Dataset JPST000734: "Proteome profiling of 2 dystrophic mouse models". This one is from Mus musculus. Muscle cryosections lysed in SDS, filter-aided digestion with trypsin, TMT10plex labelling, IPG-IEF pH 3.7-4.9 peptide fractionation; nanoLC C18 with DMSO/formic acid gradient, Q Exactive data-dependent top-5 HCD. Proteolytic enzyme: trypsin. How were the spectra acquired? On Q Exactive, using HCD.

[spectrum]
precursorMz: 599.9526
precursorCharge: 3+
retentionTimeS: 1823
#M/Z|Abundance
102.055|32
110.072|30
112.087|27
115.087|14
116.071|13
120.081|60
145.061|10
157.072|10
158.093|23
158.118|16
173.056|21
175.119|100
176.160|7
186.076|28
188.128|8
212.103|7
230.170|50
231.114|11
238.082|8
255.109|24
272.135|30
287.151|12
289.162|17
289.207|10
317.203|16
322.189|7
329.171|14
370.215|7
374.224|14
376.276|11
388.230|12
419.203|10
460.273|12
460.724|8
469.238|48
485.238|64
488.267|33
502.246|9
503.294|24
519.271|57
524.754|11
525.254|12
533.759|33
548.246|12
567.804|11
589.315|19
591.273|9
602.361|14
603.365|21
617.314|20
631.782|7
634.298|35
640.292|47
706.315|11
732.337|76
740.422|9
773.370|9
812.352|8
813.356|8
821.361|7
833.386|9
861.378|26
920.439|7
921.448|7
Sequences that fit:
- [+229.1629]-SGNEDEFRDMVNR [secure]
Mods: a TMT 6/10/11-plex tag on the N-terminus
Formula: C70[13C]4H117N22[15N]O27S
Matched intensity: 68%
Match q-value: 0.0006
Species: Mus musculus
Precursor neutral mass: 1796.836 Da
Order taken from the database: F7-R8
Fragment annotation:
175.119 → y1
732.337 → b5
120.081 → F immonium
519.271 → y4
230.170 → intact tag
469.238 → y7^2
640.292 → b9^2
634.298 → y5
488.267 → b3
533.759 → y8^2
102.055 → E immonium
272.135 → y2-17
112.087 → R-17 immonium
861.378 → b6
158.093 → y1-17
617.314 → b4
589.315 → a4
289.162 → y2
317.203 → b1
374.224 → b2
525.254 → y8-18^2 iso1
388.230 → y3
548.246 → int(DEFR)
460.273 → a3
524.754 → y8-18^2
289.207 → a1
419.203 → int(FRD)
502.246 → y4-17
833.386 → a6
773.370 → y6-17
591.273 → y9^2
460.724 → y7-17^2
921.448 → y7-17 iso1
631.782 → b9-17^2
920.439 → y7-17